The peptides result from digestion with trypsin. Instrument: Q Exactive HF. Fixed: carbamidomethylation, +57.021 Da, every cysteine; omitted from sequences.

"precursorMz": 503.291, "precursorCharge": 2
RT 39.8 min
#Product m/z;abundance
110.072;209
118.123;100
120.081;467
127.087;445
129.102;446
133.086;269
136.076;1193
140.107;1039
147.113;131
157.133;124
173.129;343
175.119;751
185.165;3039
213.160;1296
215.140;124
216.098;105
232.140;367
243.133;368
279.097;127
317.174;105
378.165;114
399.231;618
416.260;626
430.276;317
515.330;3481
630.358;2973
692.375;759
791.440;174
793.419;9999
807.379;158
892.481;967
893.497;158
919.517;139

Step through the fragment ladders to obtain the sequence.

The precursor has m/z 503.291 and charge 2+, which gives a neutral mass of 1004.567 Da.

The y series is read from the C-terminus and starts from water plus a proton (19.018):
y1 175.119: +156.101 = R
y2 232.140: +57.021 = G
y ion 416.260: +184.120 = a gap that could be A + L/I
y ion 515.330: +99.070 = V
y ion 630.358: +115.028 = D
y ion 793.419: +163.061 = Y
y ion 892.481: +99.062 = V
Step from the final y ion to the whole peptide (MH+): 113.09 = L/I

So far the sequence reads LVYDV{184.120}GR, with masses in place of the unread parts. L = Leu or Ile.

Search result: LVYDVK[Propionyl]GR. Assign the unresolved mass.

184.120 Da is K[Propionyl], whose residues add up to 184.121.
The peptide's calculated mass is 1004.565 Da.

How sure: 0.90
Fragment assignments:
793.42,y6
515.33,y4
185.17,a2
630.36,y5
213.16,b2
136.08,imm. Y
892.48,y7
175.12,y1
416.26,y3
399.23,y3-NH3
232.14,y2
279.10,internal YD
378.17,internal VYD